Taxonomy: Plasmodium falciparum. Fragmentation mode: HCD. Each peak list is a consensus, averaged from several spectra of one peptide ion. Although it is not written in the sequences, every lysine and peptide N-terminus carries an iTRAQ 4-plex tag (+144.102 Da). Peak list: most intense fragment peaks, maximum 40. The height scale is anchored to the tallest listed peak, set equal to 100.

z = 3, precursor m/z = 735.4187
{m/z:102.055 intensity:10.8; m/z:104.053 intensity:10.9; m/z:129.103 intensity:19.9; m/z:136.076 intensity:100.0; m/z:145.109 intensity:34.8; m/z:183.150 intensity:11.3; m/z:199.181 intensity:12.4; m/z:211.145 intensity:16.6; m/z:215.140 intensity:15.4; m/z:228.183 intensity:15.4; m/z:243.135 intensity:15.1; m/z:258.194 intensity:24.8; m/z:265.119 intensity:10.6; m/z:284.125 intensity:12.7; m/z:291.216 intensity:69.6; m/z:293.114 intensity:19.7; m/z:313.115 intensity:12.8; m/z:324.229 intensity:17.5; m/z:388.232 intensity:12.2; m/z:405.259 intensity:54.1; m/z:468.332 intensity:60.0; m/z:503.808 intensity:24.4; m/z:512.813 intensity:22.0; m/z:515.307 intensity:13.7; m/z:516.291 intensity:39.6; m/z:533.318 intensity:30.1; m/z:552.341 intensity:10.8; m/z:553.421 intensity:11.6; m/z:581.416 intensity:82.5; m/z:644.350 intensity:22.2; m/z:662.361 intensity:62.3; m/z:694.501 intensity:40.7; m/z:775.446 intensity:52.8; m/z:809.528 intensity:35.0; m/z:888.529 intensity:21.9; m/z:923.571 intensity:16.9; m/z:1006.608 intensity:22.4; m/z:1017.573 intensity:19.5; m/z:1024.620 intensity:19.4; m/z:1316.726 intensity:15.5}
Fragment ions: 291.216 y1; 405.259 y2; 533.318 y3; 662.361 y4; 775.446 y5; 888.529 y6; 1017.573 y7; 258.194 b1; 468.332 b3; 581.416 b4; 694.501 b5; 809.528 b6; 923.571 b7; 1024.620 b8; 1316.726 b10; 515.307 y3-H2O; 516.291 y3-NH3; 644.350 y4-H2O; 1006.608 b8-H2O; 553.421 a4; 183.150 int PL-CO; 211.145 int PL; 215.140 int EI-CO; 243.135 int EI; 265.119 int TY; 293.114 int YE; 324.229 int PLL; 552.341 int PLLID; 102.055 Imm-E; 136.076 Imm-Y; 145.109 cleaved tag
First choice: LPLLIDNTYEILEQNK, probability 0.99
Modified residues: only the fixed ones
Theoretical neutral mass: 2203.2344 Da
Share of listed intensity explained: 87%